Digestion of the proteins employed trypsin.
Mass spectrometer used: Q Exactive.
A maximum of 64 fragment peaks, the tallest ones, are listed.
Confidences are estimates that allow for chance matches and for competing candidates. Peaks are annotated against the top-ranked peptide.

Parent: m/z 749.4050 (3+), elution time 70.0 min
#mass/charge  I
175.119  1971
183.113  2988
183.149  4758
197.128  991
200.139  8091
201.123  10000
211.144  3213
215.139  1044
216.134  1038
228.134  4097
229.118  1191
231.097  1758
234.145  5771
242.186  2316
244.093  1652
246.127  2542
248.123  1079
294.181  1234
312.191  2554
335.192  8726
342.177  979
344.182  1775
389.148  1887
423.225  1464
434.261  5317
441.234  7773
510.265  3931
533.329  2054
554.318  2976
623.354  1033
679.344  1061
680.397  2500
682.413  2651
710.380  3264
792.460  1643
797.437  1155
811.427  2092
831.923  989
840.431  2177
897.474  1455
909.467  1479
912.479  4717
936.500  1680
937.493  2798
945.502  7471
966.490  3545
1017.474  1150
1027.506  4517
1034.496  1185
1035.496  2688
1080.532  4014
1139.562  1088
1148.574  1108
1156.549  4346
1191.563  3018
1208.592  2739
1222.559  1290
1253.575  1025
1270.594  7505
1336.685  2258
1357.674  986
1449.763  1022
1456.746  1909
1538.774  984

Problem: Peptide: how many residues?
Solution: 20 residues long.

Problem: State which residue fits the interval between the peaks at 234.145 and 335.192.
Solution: Observed difference: 101.047. Matching residue: threonine (T). Residue mass: 101.048.

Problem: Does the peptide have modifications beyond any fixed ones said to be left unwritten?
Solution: No modification to report.

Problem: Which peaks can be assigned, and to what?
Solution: a2+ at 201.123 | y3+ at 335.192 | int. PITE at 441.234 | y17++ at 945.502 | y2+ at 234.145 | y4+ at 434.261 | y10+ at 1080.532 | y9+ at 966.490 | y11-NH3+ at 1191.563 | int. PITEI at 554.318 | y11+ at 1208.592 | int. PITEIK at 682.413 | int. PIT at 312.191 | y6+ at 680.397 | y12+ at 1336.685 | y15++ at 840.431 | y5+ at 533.329 | int. ITE at 344.182 | y17-H2O++ at 936.500 | y8+ at 909.467 | int. PIT-H2O at 294.181 | b2+ at 229.118 | b7+ at 797.437 | y2-H2O+ at 216.134 | y13+ at 1449.763 | y15-NH3++ at 831.923

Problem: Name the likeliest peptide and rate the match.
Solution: DIKPITEIKQNGNDFVVTSK (prob. 99%)